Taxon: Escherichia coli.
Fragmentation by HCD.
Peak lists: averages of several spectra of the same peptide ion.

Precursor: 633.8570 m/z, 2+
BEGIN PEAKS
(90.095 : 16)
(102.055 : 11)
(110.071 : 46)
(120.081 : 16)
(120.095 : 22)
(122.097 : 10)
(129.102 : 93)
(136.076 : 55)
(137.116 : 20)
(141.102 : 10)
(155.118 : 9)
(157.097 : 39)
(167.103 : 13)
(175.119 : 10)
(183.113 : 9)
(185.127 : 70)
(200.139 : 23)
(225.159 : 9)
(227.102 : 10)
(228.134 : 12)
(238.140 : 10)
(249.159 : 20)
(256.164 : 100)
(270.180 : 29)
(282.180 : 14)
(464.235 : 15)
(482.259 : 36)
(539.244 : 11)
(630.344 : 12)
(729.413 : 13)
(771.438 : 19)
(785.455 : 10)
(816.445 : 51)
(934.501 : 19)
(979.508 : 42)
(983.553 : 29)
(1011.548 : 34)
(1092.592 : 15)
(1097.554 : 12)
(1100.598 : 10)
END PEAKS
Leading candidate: GVLYSVR[Label:13C(6)15N(4)]PEAR[Label:13C(6)15N(4)] [very high]
Modified residues: a heavy SILAC label on R7 and a heavy SILAC label on R11
Chemical formula: C43[13C]12H91N9[15N]8O16
Theoretical neutral mass: 1265.6995 Da
Explained intensity: 51%
Protein: Transcription termination/antitermination protein NusA (nusA, P0AFF6)
Residues whose order the peaks leave open: G1-V2, Y4-R7, P8-E9
Interpreted peaks: imm(E) = 102.055 | a(2) = 129.102 | imm(Y) = 136.076 | b(2) = 157.097 | y(1) = 185.127 | int PE = 227.102 | y(2) = 256.164 | b(3) = 270.180 | y(4) = 482.259 | b(7) = 785.455 | a(9) = 983.553 | b(9) = 1011.548